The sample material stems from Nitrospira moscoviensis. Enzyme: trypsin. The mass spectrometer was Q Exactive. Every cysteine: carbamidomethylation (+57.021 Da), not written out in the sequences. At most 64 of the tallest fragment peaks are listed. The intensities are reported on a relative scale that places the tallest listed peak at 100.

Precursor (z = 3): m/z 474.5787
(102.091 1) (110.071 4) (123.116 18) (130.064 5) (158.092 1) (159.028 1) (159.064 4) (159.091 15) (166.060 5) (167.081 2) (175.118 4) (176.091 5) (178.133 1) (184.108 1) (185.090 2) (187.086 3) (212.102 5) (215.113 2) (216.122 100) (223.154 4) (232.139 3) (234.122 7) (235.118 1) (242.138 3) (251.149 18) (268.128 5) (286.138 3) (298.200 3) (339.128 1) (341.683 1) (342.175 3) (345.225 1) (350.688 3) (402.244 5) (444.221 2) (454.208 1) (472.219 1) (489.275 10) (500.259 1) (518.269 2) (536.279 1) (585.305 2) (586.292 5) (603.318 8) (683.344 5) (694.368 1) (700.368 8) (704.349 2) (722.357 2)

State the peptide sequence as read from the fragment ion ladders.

The precursor ion at m/z 474.5787 carries charge 3+, so its neutral mass is 1420.714 Da.

The y series is read from the C-terminus and starts from water plus a proton (19.018):
y1 175.118: +156.100 = R
y2 232.139: +57.021 = G
y3 345.225: +113.086 = L/I
y4 402.244: +57.019 = G
y5 489.275: +87.031 = S
y6 603.318: +114.043 = N
y7 700.368: +97.050 = P
Mass difference, last y ion to MH+: 721.35 = residues left unassigned

b series, N-terminal residue first, counted from a proton (1.007):
b2 251.149: +250.142 = a gap consistent with H + L/I
b? 536.279: +285.130 = a gap consistent with E + R, or V + W
b? 722.357: +186.078 = W

That gives <250.142><285.130>WPNSGLGR; these steps do not settle the rest. L stands for leucine or isoleucine, which have the same mass.

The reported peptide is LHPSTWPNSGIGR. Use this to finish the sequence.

250.142: LH, 250.143 by calculation
285.130: PST, 285.132 by calculation
The peptide's calculated mass is 1420.721 Da.

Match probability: 0.99
Labelled peaks: immonium H (110.071), y1-NH3 (158.092), immonium W (159.091), y1 (175.118), y2-NH3 (215.113), a2 (223.154), y2 (232.139), b2 (251.149), int(PST-H2O) (268.128), int(PST) (286.138), y7-H2O++ (341.683), y7-NH3++ (342.175), y3 (345.225), y7++ (350.688), y4 (402.244), int(PSTW) (472.219), y5 (489.275), b5-H2O (518.269), b5 (536.279), y6-H2O (585.305), y11++ (586.292), y6 (603.318), y7-NH3 (683.344), a6 (694.368), y7 (700.368), b6-H2O (704.349), b6 (722.357)